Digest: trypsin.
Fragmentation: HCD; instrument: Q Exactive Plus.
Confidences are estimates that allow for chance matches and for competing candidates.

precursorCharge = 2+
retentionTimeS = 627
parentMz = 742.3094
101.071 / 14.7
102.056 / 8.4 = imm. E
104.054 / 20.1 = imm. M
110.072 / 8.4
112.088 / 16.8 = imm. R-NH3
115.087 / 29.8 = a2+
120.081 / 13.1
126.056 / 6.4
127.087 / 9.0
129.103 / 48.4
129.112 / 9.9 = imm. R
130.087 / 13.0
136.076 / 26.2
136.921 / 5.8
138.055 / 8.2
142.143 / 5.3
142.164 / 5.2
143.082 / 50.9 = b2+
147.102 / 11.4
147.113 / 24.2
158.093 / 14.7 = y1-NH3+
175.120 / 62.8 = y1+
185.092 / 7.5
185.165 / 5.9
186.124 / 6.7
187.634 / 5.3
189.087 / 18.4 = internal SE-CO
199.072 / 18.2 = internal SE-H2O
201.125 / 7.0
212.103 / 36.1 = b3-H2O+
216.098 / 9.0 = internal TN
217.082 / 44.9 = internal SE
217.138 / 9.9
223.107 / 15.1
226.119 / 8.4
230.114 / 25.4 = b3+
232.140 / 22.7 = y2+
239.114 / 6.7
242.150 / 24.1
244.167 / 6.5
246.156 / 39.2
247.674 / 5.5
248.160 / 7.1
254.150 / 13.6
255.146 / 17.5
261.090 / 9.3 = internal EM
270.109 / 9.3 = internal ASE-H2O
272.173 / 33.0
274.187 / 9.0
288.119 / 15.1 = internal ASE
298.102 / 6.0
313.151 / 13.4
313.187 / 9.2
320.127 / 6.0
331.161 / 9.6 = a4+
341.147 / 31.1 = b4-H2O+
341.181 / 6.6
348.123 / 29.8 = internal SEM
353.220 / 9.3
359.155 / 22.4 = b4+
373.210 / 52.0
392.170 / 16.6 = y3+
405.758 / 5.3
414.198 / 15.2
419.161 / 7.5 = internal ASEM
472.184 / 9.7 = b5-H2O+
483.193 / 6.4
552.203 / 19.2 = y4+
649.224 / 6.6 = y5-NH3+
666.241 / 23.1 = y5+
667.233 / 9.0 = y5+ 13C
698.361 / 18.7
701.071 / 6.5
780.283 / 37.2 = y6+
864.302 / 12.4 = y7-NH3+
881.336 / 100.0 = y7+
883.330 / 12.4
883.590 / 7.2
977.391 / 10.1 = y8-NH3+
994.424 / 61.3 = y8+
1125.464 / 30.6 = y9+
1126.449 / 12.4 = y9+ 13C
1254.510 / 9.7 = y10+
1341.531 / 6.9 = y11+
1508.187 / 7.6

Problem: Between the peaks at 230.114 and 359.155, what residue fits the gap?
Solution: Difference 129.041, in line with glutamate (E) (residue mass 129.043).

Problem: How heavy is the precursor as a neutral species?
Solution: 1482.604 Da = 2 × (m/z − 1.00728).

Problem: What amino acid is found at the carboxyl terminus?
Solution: Arginine (R).

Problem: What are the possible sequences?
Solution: AASEMLTNNC(cam)C(cam)GR
How sure: 99%
Next best: none